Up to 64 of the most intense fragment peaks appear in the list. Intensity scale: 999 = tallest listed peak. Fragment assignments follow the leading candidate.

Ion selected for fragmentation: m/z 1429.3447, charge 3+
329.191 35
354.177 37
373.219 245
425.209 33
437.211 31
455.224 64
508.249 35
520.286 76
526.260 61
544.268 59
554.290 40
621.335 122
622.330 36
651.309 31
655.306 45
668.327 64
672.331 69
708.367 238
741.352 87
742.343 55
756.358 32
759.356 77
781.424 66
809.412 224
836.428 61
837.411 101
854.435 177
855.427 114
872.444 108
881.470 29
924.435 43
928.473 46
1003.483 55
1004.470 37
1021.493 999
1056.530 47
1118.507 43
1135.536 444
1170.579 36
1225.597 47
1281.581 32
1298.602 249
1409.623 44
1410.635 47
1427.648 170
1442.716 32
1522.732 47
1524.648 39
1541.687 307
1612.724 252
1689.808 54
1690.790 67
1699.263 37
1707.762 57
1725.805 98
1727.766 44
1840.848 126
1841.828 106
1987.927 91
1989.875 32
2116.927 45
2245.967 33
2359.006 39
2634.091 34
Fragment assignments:
  373.219 y3 +TPR
  520.286 y4 +F
  621.335 y5 +T
  708.367 y6 +S
  809.412 y7 +T
  924.435 y8 +D
  1021.493 y9 +P
  1135.536 y10 +N
  1298.602 y11 +Y
  1427.648 y12 +E
  1541.687 y13 +N
  1612.724 y14 +A
  1725.805 y15 +L
  1840.848 y16 +D
  544.268 b6
  672.331 b7 +Q
  759.356 b8 +S
  872.444 b9 +L
  1003.483 y9-H2O
  1004.470 y9-NH3
  1118.507 y10-NH3
  1281.581 y11-NH3
  1409.623 y12-H2O
  1524.648 y13-NH3
  1699.263 y31-NH3^2
  354.177 b4-H2O
  455.224 b5-H2O
  526.260 b6-H2O
  655.306 b7-NH3
  741.352 b8-H2O
  742.343 b8-NH3
  854.435 b9-H2O
  855.427 b9-NH3
  1522.732 b17-NH3
  1410.635 y12-H2O iso1
Proposed peptide: AVNSTAQSLPANAASGVLFQNEQFDLANEYNPDTSTFTPR (confidence 99%)
Elemental formula: C186H281N51O66 | Precursor mass error: -1.8 ppm | Share of listed intensity explained: 78% | Bond coverage: 18 of 39 | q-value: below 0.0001 | Taxon: Bacillus atrophaeus | Measured neutral mass: 4285.012 Da

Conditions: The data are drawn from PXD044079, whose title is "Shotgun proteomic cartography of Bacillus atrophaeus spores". The sample was prepared from Bacillus atrophaeus ATCC 9372. Sample conditions: strain: ATCC 9372; material: spores; extract: SDS-PAGE single band, trypsin digest. Digestion protease: trypsin. For these measurements the instrument was Q Exactive HF.